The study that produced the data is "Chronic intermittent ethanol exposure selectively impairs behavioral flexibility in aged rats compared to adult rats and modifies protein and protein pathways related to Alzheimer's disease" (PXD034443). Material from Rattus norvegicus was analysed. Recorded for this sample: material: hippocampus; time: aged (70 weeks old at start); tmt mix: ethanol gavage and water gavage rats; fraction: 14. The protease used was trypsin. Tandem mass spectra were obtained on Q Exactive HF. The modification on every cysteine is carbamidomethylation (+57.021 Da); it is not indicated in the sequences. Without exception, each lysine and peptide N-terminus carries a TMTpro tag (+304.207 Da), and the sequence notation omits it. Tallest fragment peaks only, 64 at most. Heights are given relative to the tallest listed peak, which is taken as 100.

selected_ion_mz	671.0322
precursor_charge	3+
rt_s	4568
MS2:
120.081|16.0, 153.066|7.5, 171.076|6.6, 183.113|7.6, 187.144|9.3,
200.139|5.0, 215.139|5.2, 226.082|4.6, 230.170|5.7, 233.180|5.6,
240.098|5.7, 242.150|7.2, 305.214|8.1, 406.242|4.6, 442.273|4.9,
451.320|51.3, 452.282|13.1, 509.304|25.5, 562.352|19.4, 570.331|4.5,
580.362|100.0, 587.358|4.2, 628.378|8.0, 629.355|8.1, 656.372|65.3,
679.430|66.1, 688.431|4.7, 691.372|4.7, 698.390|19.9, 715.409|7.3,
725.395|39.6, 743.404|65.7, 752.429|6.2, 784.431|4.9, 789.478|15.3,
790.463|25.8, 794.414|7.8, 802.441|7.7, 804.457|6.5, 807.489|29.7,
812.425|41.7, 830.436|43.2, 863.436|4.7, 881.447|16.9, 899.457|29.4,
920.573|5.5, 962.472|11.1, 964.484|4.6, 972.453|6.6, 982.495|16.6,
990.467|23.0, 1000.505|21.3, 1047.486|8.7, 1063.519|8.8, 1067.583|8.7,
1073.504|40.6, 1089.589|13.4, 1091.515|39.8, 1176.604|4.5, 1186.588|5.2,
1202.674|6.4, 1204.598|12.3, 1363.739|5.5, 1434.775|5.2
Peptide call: FGFSSCTLQVEK, probability 99%
Modified residues: only the fixed ones
Formula: C78[13C]14H145N17[15N]4O26S
Monoisotopic mass: 2010.0741 Da
Intensity explained: 75%
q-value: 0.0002
Protein: Probable proton-coupled zinc antiporter SLC30A3 (Slc30a3, Q6QIX3)
Residues: 360-371
Protein's organism: Rattus norvegicus
Precursor neutral mass: 2010.075 Da
Assignments:
y_1+: 451.320
y_2+: 580.362
y_3+: 679.430
y_4+: 807.489
y_5+: 920.573
b_1+: 452.282
b_2+: 509.304
b_3+: 656.372
b_4+: 743.404
b_5+: 830.436
b_6+: 990.467
b_7+: 1091.515
b_8+: 1204.598
y_2-H2O+: 562.352
y_4-H2O+: 789.478
y_4-NH3+: 790.463
b_4-H2O+: 725.395
b_5-H2O+: 812.425
b_6-H2O+: 972.453
b_7-H2O+: 1073.504
b_8-H2O+: 1186.588
a_3+: 628.378
a_4+: 715.409
a_5+: 802.441
a_6+: 962.472
a_7+: 1063.519
a_8+: 1176.604
internal-TL-CO: 187.144
internal-TL: 215.139
internal-LQ: 242.150
immonium F: 120.081
whole tag: 305.214
Probable second peptide in the scan: HQQLLGEVLTQLSSR, charge 3, m/z 671.72; its peaks: b_2+ 570.331, y_6+ 691.372, b_3+ 698.390, y_7+ 804.457, y_10+ 1089.589, y_11+ 1202.674